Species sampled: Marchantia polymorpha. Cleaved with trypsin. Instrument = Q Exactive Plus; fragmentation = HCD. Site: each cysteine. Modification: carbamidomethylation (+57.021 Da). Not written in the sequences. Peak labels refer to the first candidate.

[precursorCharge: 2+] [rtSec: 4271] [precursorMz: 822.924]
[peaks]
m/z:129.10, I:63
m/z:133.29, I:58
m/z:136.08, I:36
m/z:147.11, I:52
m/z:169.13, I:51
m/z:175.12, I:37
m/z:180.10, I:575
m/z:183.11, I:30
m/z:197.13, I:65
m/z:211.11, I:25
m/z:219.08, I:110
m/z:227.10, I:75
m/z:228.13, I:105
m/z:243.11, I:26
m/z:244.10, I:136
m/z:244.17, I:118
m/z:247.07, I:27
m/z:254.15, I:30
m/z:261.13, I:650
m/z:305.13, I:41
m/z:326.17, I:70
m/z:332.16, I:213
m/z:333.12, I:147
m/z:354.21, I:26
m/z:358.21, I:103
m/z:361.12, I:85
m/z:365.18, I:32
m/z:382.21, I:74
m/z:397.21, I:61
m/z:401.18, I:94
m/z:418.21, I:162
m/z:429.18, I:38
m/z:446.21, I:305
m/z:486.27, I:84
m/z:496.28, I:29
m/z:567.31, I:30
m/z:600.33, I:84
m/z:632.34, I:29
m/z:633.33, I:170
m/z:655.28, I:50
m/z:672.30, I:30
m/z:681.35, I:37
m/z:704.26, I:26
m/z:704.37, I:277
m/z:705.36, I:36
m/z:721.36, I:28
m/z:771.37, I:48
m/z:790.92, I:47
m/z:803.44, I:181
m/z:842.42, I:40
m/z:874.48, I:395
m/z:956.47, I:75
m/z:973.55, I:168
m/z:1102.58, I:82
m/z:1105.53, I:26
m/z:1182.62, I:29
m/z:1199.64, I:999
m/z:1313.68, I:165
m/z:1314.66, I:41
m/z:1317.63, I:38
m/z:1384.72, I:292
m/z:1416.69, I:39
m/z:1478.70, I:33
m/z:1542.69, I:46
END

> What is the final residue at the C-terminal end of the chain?
Lysine, symbol K.

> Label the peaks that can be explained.
129.10 = y1-H2O | 147.11 = y1 | 197.13 = b2-CH4SO | 219.08 = M[Oxidation]A internal | 227.10 = PE internal | 243.11 = QN internal | 244.17 = y2 | 261.13 = b2 | 326.17 = PEV internal | 332.16 = b3 | 333.12 = M[Oxidation]AN internal | 358.21 = y3 | 382.21 = b4-CH4SO | 397.21 = PEVA internal | 418.21 = a4 | 429.18 = b4-NH3 | 446.21 = b4 | 486.27 = y4 | 496.28 = PEVAV internal | 567.31 = PEVAVA internal | 600.33 = y11^2 | 633.33 = y5 | 655.28 = b6-NH3 | 672.30 = b6 | 704.37 = y6 | 771.37 = b7 | 790.92 = precursor-CH4SO^2 | 803.44 = y7 | 874.48 = y8 | 973.55 = y9 | 1102.58 = y10 | 1182.62 = y11-NH3 | 1199.64 = y11 | 1313.68 = y12 | 1384.72 = y13

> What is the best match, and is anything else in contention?
IM[Oxidation]ANPEVAVAFQNPK
Confidence: 99%
Runners-up: nothing close

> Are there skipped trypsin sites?
None present.

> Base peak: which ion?
The peak at m/z 1199.64 comes from y11, that is, the last 11 residues (PEVAVAFQNPK), charge 1+.

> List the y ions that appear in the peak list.
y1, y2, y3, y4, y5, y6, y7, y8, y9, y10, y11, y12 and y13.